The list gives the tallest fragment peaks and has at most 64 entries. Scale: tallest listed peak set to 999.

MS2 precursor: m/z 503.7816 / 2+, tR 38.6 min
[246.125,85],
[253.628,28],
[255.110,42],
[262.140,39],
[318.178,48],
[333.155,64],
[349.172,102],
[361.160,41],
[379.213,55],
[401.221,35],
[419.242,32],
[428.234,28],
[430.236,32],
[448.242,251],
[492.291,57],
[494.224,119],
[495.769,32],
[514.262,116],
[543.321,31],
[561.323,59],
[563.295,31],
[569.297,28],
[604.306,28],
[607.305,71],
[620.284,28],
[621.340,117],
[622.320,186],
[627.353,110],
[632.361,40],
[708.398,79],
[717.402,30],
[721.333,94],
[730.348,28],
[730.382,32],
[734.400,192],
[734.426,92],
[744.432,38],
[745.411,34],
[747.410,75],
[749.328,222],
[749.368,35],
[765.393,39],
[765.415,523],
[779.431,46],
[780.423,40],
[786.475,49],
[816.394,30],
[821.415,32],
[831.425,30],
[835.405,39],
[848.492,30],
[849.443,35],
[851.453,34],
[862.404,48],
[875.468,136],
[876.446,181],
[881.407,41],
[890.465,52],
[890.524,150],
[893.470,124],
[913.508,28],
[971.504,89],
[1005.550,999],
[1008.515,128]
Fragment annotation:
- y2, 262.14
- internal QGF, 333.16
- y3, 349.17
- b4-H2O, 428.23
- y4-H2O, 430.24
- y4, 448.24
- y5-H2O, 543.32
- y5, 561.32
- y6, 708.40
- b7, 745.41
- y7-H2O, 747.41
- y7, 765.42
- y8-H2O, 875.47
- y8-NH3, 876.45
- y8, 893.47
Top candidate: LQGFIVSDK, high
Calculated monoisotopic mass: 1005.5495 Da; Mass error: -0.8 ppm; Matched intensity: 30%; Backbone bonds with an ion: 7 of 8; From protein: 15-oxoprostaglandin 13-reductase (EDS130_LOCUS12072, A0A814CU47); Residues whose order the peaks leave open: D8-K9

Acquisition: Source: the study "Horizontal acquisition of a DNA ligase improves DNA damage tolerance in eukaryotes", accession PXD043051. In terms of species, the sample is from Adineta vaga. Sample details: material: whole animal soluble protein extract. Proteins were digested with trypsin. Tandem mass spectra were obtained on timsTOF Pro.